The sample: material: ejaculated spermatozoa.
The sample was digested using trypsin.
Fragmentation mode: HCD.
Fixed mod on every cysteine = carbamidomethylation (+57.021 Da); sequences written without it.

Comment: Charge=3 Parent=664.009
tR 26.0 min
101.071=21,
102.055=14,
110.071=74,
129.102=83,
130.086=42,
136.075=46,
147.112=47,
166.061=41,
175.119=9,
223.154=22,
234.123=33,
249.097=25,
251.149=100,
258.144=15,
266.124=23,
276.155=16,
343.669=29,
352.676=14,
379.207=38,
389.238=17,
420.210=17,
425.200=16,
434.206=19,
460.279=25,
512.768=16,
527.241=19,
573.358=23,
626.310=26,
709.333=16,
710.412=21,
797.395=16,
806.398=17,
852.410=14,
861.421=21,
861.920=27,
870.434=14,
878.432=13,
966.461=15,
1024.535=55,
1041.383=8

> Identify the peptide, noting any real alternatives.
IHQHTSYVGEQHLALEK
Confidence: firm
Next best: none

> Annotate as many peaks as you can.
101.071 Imm-Q
102.055 Imm-E
110.071 Imm-H
129.102 y1-H2O
130.086 y1-NH3
136.075 Imm-Y
147.112 y1
223.154 a2
251.149 b2
258.144 y2-H2O
266.124 int HQ
276.155 y2
343.669 b6-H2O++
352.676 b6++
379.207 b3
389.238 y3
425.200 b7-H2O++
434.206 b7++
460.279 y4
512.768 y9++
573.358 y5
626.310 y16+++
709.333 b12++
710.412 y6
797.395 y14-H2O++
806.398 y14++
861.421 y15-H2O++
861.920 y15-NH3++
870.434 y15++
1024.535 y9